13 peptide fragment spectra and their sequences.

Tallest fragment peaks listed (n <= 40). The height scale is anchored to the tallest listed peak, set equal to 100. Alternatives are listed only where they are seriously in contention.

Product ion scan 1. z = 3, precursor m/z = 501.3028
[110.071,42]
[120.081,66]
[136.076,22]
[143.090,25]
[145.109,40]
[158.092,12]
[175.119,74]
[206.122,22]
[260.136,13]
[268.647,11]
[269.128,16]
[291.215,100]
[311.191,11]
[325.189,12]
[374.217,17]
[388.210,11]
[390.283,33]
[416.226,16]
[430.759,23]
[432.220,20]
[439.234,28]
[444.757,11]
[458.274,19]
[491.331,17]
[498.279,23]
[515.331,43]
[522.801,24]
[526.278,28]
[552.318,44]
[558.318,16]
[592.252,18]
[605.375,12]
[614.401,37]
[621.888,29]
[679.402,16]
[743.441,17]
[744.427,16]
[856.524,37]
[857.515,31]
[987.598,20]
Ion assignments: imm Y at 136.08 | intact tag at 145.11 | y1-NH3 at 158.09 | y1 at 175.12 | b1 at 260.14 | b5²⁺ at 388.21 | b6²⁺ at 444.76 | b3-NH3 at 498.28 | y5 at 515.33 | b8²⁺ at 522.80 | b9²⁺ at 558.32 | y6 at 614.40 | y11²⁺ at 621.89 | y9 at 987.60
Sequence: (+144.10)-DVRPYIVGAIVR, 0.99
Monoisotopic mass: 1500.8898 Da

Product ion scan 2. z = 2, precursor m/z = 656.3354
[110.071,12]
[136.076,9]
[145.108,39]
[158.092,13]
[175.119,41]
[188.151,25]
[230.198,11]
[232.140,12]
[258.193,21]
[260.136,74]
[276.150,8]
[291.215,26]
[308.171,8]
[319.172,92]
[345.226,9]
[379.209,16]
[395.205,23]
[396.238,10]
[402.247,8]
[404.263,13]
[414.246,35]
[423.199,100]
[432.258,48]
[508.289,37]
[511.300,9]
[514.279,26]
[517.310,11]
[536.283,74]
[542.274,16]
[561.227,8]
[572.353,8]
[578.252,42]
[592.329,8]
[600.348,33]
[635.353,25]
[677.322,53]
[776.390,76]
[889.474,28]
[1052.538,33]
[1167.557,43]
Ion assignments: imm Y at 136.08 | intact tag at 145.11 | y1-NH3 at 158.09 | y1 at 175.12 | y2 at 232.14 | b1 at 260.14 | y3 at 319.17 | a2 at 395.21 | b2 at 423.20 | a3 at 508.29 | b3 at 536.28 | y6-NH3 at 561.23 | y6 at 578.25 | b4 at 635.35 | y7 at 677.32 | y8 at 776.39 | y9 at 889.47 | y10 at 1052.54
Sequence: (+144.10)-DYIVVGSDSGR, 0.99
Monoisotopic mass: 1310.6588 Da

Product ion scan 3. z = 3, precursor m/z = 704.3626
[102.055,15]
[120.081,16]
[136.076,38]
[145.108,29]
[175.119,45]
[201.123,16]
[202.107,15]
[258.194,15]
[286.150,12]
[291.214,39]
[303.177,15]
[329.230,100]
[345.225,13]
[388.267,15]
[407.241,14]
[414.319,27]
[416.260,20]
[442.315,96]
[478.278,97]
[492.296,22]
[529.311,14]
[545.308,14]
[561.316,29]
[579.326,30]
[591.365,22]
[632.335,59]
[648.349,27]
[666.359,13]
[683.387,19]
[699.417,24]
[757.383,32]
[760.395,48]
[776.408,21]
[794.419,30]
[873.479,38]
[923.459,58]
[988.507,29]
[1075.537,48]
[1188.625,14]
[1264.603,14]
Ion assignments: imm E at 102.06 | imm F at 120.08 | intact tag at 145.11 | y1 at 175.12 | int. LS at 201.12 | b1 at 258.19 | y2-NH3 at 286.15 | y2 at 303.18 | b2 at 345.23 | y3 at 416.26 | b3 at 492.30 | y4 at 545.31 | b4-H2O at 561.32 | b4 at 579.33 | y5 at 632.34 | b5-H2O at 648.35 | b5 at 666.36 | y6 at 760.40 | b6-H2O at 776.41 | b6 at 794.42 | y7 at 873.48 | b7 at 923.46 | y8 at 988.51 | y9 at 1075.54 | y10 at 1188.63
Sequence: (+144.10)-LSFSSQELSDLQSEIQR, 0.99
Monoisotopic mass: 2110.0664 Da

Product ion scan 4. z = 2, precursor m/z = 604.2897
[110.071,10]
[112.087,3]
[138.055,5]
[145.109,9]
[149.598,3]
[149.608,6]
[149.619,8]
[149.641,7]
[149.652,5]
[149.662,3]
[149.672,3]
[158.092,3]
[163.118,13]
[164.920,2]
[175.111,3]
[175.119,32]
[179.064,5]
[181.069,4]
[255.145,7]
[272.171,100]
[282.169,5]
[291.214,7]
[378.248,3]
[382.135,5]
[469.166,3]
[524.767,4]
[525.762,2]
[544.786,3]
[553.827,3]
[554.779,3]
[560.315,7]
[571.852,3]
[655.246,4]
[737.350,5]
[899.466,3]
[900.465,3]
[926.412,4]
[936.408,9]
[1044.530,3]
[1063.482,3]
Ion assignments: imm H at 110.07 | imm R-NH3 at 112.09 | intact tag at 145.11 | y1-NH3 at 158.09 | y1 at 175.12 | y2-NH3 at 255.15 | y2 at 272.17 | b1 at 282.17 | int. HED at 382.14 | int. SHED at 469.17 | y7 at 926.41 | b6 at 936.41
Sequence: (+144.10)-HWSHEDPR, 0.90
Monoisotopic mass: 1206.5652 Da

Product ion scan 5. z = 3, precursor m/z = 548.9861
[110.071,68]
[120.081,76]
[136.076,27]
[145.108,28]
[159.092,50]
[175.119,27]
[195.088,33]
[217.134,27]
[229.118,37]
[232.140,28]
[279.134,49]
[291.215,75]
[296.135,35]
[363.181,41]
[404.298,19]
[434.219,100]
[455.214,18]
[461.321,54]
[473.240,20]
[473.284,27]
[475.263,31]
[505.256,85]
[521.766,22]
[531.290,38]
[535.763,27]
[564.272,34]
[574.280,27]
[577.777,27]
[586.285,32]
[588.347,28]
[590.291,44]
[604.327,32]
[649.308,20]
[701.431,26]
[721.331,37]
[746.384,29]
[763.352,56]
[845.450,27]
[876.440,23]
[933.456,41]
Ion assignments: intact tag at 145.11 | y1 at 175.12 | y5 at 475.26 | y6 at 588.35 | y7 at 701.43 | b6 at 746.38 | b7 at 845.45
Sequence: (+144.10)-VTANSEVVIITAGAR, 0.90
Monoisotopic mass: 1643.9328 Da

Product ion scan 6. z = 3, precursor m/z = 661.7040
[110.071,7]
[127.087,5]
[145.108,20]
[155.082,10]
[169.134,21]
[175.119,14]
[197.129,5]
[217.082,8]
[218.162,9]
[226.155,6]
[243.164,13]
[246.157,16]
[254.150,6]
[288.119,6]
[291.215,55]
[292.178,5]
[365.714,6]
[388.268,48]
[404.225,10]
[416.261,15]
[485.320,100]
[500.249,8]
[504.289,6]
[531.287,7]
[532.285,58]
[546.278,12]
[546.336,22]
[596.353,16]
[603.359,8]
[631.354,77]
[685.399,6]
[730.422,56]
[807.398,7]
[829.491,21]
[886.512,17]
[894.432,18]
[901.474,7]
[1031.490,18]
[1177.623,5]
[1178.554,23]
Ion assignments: int. GP-CO at 127.09 | intact tag at 145.11 | int. GP at 155.08 | int. PV-CO at 169.13 | int. PV at 197.13 | int. SE at 217.08 | a1 at 218.16 | y3²⁺ at 243.16 | b1 at 246.16 | int. VGP at 254.15 | int. SEA at 288.12 | y1 at 291.22 | y2 at 388.27 | b3 at 404.23 | y3 at 485.32 | a4 at 504.29 | b4 at 532.29 | y4-H2O at 596.35 | a5 at 603.36 | b5 at 631.35 | y5 at 685.40 | b6 at 730.42 | b7 at 829.49 | b8 at 886.51 | y7 at 901.47
Sequence: (+144.10)-TSAQVVVGPVSEAEPPK(+144.10), 0.99
Monoisotopic mass: 1982.0928 Da

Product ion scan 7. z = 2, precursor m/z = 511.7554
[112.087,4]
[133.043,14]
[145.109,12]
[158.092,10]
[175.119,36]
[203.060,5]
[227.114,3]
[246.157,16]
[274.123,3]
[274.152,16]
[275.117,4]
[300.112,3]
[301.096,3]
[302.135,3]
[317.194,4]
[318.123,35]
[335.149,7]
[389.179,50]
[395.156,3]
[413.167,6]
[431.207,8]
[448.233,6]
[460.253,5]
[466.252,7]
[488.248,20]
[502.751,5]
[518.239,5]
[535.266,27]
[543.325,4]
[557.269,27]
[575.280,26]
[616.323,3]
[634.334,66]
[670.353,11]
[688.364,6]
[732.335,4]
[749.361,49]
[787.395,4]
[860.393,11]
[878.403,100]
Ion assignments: imm R-NH3 at 112.09 | imm C(cam) at 133.04 | intact tag at 145.11 | y1-NH3 at 158.09 | y1 at 175.12 | a1 at 246.16 | int. LC(+57.02) at 274.12 | b1 at 274.15 | int. DVS at 302.14 | y2-NH3 at 318.12 | y2 at 335.15 | b2 at 389.18 | y3-NH3 at 431.21 | y3 at 448.23 | a3 at 460.25 | b3 at 488.25 | prec-H2O²⁺ at 502.75 | y4-NH3 at 518.24 | y4 at 535.27 | b4-H2O at 557.27 | b4 at 575.28 | y5-H2O at 616.32 | y5 at 634.33 | b5-H2O at 670.35 | b5 at 688.36 | y6-NH3 at 732.34 | y6 at 749.36
Sequence: (+144.10)-EDVSLC(+57.02)R, 0.99
Monoisotopic mass: 1021.4984 Da

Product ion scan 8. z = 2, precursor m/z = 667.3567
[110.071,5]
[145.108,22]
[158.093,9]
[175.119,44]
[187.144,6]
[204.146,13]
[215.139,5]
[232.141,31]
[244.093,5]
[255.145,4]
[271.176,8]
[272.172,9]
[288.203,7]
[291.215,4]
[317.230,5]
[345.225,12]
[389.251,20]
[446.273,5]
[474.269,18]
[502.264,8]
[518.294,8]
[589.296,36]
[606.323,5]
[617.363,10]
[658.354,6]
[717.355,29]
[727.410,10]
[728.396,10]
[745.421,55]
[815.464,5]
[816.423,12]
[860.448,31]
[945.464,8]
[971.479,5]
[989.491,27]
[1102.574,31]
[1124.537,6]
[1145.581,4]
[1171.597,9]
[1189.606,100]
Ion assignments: intact tag at 145.11 | y1-NH3 at 158.09 | y1 at 175.12 | int. TL-CO at 187.14 | a1 at 204.15 | int. TL at 215.14 | b1 at 232.14 | int. DQ at 244.09 | y2-NH3 at 271.18 | y2 at 288.20 | a2 at 317.23 | b2 at 345.23 | y3 at 389.25 | a3 at 446.27 | b3 at 474.27 | y4 at 518.29 | b4 at 589.30 | y5 at 617.36 | prec-H2O²⁺ at 658.35 | b5 at 717.36 | y6-H2O at 727.41 | y6-NH3 at 728.40 | y6 at 745.42 | b6 at 816.42 | y7 at 860.45 | b7 at 945.46 | y8-H2O at 971.48 | y8 at 989.49 | y9 at 1102.57
Sequence: (+144.10)-SLEDQVETLR, 0.99
Monoisotopic mass: 1332.7007 Da

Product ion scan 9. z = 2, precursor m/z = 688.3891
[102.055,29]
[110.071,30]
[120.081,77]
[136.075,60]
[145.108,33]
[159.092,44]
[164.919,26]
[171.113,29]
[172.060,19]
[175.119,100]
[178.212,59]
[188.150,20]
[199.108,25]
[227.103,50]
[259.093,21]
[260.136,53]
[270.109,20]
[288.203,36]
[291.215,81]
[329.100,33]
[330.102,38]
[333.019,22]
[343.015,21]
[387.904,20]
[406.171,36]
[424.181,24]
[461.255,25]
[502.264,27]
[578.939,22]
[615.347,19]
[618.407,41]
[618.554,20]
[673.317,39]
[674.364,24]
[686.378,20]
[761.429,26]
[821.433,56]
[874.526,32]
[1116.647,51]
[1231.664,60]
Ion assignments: imm E at 102.06 | intact tag at 145.11 | y1 at 175.12 | b1 at 260.14 | b3 at 502.26 | b4 at 615.35 | y6 at 761.43 | y7 at 874.53 | y9 at 1116.65
Sequence: (+144.10)-DLEIMQILTR, 0.90
Monoisotopic mass: 1374.7663 Da

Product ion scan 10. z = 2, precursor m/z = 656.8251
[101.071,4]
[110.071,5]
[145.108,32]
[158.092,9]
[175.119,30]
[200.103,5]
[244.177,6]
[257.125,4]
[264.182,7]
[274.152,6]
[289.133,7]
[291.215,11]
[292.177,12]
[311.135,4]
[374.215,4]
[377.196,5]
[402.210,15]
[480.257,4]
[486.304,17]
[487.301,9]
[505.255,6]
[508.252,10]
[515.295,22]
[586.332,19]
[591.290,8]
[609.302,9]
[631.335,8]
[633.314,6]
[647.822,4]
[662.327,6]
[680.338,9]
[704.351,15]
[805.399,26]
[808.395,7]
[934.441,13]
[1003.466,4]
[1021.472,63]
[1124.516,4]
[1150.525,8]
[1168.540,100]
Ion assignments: imm Q at 101.07 | intact tag at 145.11 | y1-NH3 at 158.09 | y1 at 175.12 | int. AQ at 200.10 | int. QQ at 257.13 | a1 at 264.18 | y2-NH3 at 289.13 | b1 at 292.18 | y3 at 377.20 | a3 at 480.26 | y4 at 505.26 | b3 at 508.25 | b4-H2O at 591.29 | b4 at 609.30 | y5 at 633.31 | prec-H2O²⁺ at 647.82 | b5-H2O at 662.33 | b5 at 680.34 | y6 at 704.35 | y7 at 805.40 | b6 at 808.40 | y8 at 934.44 | y9-H2O at 1003.47 | y9 at 1021.47
Sequence: (+144.10)-FSETAQQAMR, 0.99
Monoisotopic mass: 1311.6363 Da

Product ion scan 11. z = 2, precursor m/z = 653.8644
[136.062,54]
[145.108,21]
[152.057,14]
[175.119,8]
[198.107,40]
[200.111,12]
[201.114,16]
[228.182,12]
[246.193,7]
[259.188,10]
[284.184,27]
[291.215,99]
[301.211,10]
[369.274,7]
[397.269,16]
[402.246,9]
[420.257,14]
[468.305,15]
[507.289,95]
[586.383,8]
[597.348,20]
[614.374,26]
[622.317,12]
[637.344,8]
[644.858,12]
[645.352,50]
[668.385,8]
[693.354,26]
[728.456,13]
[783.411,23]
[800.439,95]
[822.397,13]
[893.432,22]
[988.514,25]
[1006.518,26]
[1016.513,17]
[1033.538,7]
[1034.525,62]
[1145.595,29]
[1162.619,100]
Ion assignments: intact tag at 145.11 | y1 at 291.22 | b1 at 301.21 | b2-NH3 at 397.27 | y2-H2O at 402.25 | y2 at 420.26 | b3-NH3 at 468.31 | y3 at 507.29 | a4 at 586.38 | b4-NH3 at 597.35 | b4 at 614.37 | y4 at 622.32 | prec-H2O²⁺ at 644.86 | prec-NH3²⁺ at 645.35 | b5-NH3 at 668.39 | y5 at 693.35 | b6-NH3 at 783.41 | b6 at 800.44 | y6 at 822.40 | y7 at 893.43 | y8-H2O at 988.51 | y8 at 1006.52 | b8 at 1016.51
Sequence: (+144.10)-RLAEADSEK(+144.10), 0.99
Monoisotopic mass: 1305.7132 Da

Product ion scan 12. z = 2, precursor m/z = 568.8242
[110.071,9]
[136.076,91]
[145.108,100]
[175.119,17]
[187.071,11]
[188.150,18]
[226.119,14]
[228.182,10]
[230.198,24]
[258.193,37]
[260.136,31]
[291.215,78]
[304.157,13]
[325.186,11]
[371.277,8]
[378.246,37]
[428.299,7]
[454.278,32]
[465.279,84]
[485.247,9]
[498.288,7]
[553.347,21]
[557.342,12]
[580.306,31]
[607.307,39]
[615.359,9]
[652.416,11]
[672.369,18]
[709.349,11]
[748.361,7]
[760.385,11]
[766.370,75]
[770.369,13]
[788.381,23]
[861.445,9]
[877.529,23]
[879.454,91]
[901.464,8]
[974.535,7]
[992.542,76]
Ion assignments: intact tag at 145.11 | int. GE at 187.07 | a1 at 230.20 | b1 at 258.19 | y1 at 291.22 | b2 at 371.28 | y2 at 378.25 | b3 at 428.30 | y3 at 465.28 | b4 at 557.34 | y4 at 580.31 | b5 at 672.37 | y5 at 709.35 | y6-H2O at 748.36 | y6 at 766.37 | y7-H2O at 861.45 | y7 at 879.45
Sequence: (+144.10)-ILGEDSSK(+144.10), 0.99
Monoisotopic mass: 1135.6328 Da

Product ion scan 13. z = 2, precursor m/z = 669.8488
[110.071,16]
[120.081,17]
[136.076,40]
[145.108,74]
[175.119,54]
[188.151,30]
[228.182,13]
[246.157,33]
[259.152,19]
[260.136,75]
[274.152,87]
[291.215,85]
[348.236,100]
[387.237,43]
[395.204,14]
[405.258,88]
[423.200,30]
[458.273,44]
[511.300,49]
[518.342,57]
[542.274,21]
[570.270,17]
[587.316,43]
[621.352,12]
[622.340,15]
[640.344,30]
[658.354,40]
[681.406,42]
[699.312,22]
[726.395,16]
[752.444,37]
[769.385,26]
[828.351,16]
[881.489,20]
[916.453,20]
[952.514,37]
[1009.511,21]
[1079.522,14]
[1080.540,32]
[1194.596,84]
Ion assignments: imm F at 120.08 | imm Y at 136.08 | intact tag at 145.11 | y1 at 175.12 | b1 at 259.15 | y5 at 726.40 | y8 at 1009.51 | y9 at 1080.54
Sequence: (+144.10)-NAGPEFQYIR, 0.90
Monoisotopic mass: 1337.6850 Da

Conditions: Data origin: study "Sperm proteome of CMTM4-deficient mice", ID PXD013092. The sample was obtained from Mus musculus. Conditions of this sample: material: sperm; itraq mix: Cmtm4 knockout and wild type. For digestion, trypsin was used. The experiment used Q Exactive as its mass spectrometer.